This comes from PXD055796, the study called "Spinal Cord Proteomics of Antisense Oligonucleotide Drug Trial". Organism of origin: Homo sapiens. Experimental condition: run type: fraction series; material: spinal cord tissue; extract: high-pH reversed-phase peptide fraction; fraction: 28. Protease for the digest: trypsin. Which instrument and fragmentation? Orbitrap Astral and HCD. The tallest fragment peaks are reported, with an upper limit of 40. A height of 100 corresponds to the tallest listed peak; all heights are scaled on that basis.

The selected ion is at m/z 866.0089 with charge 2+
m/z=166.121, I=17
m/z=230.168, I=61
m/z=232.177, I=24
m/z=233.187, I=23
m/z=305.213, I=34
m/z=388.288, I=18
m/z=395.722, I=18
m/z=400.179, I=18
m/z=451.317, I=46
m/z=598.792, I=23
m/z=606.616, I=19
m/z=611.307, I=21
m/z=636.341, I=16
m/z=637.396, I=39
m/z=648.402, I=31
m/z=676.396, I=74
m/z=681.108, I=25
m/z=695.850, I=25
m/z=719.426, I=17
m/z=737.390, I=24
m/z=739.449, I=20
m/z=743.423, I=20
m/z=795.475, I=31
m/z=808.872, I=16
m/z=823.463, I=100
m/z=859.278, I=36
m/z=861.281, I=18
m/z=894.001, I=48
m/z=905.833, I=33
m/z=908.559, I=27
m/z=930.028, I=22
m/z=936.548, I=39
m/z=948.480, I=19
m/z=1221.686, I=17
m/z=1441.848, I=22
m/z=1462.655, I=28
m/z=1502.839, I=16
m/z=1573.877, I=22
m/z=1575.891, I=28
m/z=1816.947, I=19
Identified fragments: 305.213 (cleaved tag), 451.317 (y(1)), 637.396 (y(2)), 648.402 (a(3)), 676.396 (b(3)), 795.475 (y(4)), 823.463 (b(4)), 908.559 (y(5)), 936.548 (b(5))
Peptide matches:
- [Acetyl]-SNK[TMTpro]FLGTWK[TMTpro] (0.95)
Explained intensity: 37%
Cleavages seen: 5 of 8
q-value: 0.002
Species: Homo sapiens
Residues whose order the peaks leave open: S1-K3, G6-T7